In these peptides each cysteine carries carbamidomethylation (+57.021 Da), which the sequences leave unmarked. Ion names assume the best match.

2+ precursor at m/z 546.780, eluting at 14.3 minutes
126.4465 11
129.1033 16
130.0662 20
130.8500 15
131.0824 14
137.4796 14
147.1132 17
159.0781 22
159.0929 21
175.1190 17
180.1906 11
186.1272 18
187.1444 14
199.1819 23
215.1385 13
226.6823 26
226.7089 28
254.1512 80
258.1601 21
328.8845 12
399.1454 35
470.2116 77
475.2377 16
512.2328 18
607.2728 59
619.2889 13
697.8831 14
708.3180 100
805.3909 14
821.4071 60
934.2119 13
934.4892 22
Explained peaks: 129.1033: y1-H2O | 131.0824: a2 | 147.1132: y1 | 159.0781: b2 | 254.1512: b3-H2O | 399.1454: int. THC | 470.2116: y3 | 512.2328: int. ITHC | 607.2728: y4 | 708.3180: y5 | 821.4071: y6 | 934.4892: y7
Call: GTLITHCYK
Estimated probability: 99%
Modified residues: only the fixed ones
Chemical formula: C48H77N13O14S
Intensity explained: 61%
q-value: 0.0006
Protein's organism: Homo sapiens

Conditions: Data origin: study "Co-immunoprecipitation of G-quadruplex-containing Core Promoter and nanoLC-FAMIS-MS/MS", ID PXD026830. The sample under study is from Homo sapiens. Sample conditions: strain: HEK293T; material: nuclear extract; extract: pull-down with biotinylated G4-containing core promoter DNA; treatment: vehicle (DMSO). Enzyme used for proteolysis: trypsin. The instrument in this experiment was Orbitrap Exploris 480; ions were fragmented by HCD.